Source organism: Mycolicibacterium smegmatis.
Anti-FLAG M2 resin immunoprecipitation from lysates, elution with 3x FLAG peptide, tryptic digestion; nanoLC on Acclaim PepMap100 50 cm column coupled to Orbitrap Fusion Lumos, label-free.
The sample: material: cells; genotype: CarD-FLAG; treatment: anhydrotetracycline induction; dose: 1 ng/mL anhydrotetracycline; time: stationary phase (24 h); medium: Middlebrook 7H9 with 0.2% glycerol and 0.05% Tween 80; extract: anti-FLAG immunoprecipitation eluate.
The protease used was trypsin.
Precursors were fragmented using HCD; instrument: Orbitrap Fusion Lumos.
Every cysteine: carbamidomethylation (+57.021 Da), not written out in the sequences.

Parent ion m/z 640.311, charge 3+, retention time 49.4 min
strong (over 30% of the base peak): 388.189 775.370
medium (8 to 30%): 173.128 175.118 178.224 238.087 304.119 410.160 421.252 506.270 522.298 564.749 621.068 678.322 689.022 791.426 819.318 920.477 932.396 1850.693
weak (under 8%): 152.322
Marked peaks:
- y1, 175.118
- y4, 506.270
- y6, 678.322
- y7, 775.370
- y7^2, 388.189
- b7, 819.318
- b8, 932.396
Rank 1: M[Oxidation]VEEQEGILVPGDSPFR
Match confidence: high
Also possible: -
Modified residues: oxidation on M1
Calculated monoisotopic mass: 1917.9142 Da
Share of listed intensity explained: 57%
Cleavages seen: 6 of 16
Order taken from the database: M1-G7, L9-V10, G12-D13, S14-F16